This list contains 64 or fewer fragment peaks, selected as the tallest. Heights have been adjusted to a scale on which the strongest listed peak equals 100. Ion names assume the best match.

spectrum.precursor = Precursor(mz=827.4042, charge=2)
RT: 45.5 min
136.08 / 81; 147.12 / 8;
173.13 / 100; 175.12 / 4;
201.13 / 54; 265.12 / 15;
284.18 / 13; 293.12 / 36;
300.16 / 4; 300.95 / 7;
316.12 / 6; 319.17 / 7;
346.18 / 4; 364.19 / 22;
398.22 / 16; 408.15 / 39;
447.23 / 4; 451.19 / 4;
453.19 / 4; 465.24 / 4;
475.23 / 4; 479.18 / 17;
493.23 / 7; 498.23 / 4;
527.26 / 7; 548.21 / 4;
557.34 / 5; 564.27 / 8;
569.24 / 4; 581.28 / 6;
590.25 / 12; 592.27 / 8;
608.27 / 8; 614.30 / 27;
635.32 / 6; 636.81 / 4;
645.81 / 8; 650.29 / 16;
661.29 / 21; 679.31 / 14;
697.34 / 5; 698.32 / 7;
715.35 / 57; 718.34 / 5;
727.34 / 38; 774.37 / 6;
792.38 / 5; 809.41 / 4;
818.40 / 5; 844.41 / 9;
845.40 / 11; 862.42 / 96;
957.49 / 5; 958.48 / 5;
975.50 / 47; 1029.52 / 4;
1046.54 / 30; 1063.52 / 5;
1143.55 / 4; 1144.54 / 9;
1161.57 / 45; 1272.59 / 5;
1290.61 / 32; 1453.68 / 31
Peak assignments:
- 136.08: immonium Y
- 147.12: y1
- 173.13: a2
- 201.13: b2
- 265.12: int YE-CO
- 284.18: y2
- 293.12: int YE
- 300.16: int DAL
- 316.12: int EDA
- 346.18: b3-H2O
- 364.19: b3
- 398.22: y3
- 408.15: int YED
- 447.23: int DALF
- 465.24: a4
- 475.23: b4-H2O
- 479.18: int YEDA
- 493.23: b4
- 527.26: y4
- 581.28: y10++
- 590.25: b5-H2O
- 608.27: b5
- 614.30: y5
- 636.81: y11-H2O++
- 645.81: y11++
- 661.29: b6-H2O
- 679.31: b6
- 697.34: y6-H2O
- 698.32: y6-NH3
- 715.35: y6
- 718.34: y12-H2O++
- 727.34: y12++
- 792.38: b7
- 818.40: precursor-H2O++
- 844.41: y7-H2O
- 845.40: y7-NH3
- 862.42: y7
- 957.49: y8-H2O
- 958.48: y8-NH3
- 975.50: y8
- 1029.52: y9-NH3
- 1046.54: y9
- 1143.55: y10-H2O
- 1144.54: y10-NH3
- 1161.57: y10
- 1272.59: y11-H2O
- 1290.61: y11
- 1453.68: y12
Rank 1: SIYEDALFTSENHK, near certain, 99%
Modifications: none
Calculated monoisotopic mass: 1652.7682 Da
Matched intensity: 91%
Bond coverage: 12 of 13
Observed mass: 1652.794 Da
Order taken from the database: S1-I2

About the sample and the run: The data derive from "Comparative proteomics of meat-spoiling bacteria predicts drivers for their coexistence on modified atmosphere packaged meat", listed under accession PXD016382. The peptides result from digestion with trypsin. How were the spectra acquired? On Q Exactive HF-X, using HCD.